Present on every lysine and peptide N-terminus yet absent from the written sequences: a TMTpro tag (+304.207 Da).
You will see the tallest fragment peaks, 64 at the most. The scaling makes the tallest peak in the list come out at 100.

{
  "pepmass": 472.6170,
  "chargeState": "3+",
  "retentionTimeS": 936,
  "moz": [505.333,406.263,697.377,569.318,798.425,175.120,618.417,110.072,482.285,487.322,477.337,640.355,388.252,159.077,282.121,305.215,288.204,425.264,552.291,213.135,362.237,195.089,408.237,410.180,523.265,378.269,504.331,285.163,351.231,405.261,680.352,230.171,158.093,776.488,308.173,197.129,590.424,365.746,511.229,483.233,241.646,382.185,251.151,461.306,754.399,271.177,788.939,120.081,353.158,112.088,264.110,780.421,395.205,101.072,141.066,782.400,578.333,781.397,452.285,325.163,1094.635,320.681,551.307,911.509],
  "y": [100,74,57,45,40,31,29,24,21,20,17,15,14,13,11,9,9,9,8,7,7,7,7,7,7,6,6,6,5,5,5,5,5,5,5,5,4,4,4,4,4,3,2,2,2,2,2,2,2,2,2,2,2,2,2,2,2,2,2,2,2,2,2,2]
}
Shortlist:
1) TVLTGASGHLR, probability 0.99
Matched intensity: 87%; Protein: Complement C3 (C3, P01027); Species: Mus musculus; Precursor neutral mass: 1414.829 Da; Residues the ladder does not order: none
Identified fragments: {"y1": 175.120, "y2": 288.204, "y3": 425.264, "y3++": 213.135, "y4": 482.285, "y4++": 241.646, "y5": 569.318, "y5++": 285.163, "y6": 640.355, "y6++": 320.681, "y7": 697.377, "y8": 798.425, "y9": 911.509, "b1": 406.263, "b2": 505.333, "b3": 618.417, "b5": 776.488, "y1-NH3": 158.093, "y2-NH3": 271.177, "y3-NH3": 408.237, "y5-H2O": 551.307, "y5-NH3": 552.291, "y7-NH3": 680.352, "y8-H2O": 780.421, "y8-NH3": 781.397, "b2-H2O": 487.322, "a1": 378.269, "a2": 477.337, "a3": 590.424, "int(TG-H2O)": 141.066, "int(TG)": 159.077, "int(GH)": 195.089, "int(HL)": 251.151, "int(SGH-H2O)": 264.110, "int(SGH)": 282.121, "int(GHL)": 308.173, "int(ASGH)": 353.158, "int(SGHL)": 395.205, "H immonium": 110.072, "R-NH3 immonium": 112.088, "cleaved tag": 305.215, "y8-NH3 isotope": 782.400}

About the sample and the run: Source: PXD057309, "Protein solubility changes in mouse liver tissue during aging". This one is from Mus musculus. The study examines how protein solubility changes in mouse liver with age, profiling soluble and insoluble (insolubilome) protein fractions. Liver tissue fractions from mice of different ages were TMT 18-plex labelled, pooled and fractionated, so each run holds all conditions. The sample: run type: fraction series; material: liver; fraction: 48. The enzyme used for digestion was trypsin. Instrument and fragmentation method: Orbitrap Exploris 480, HCD.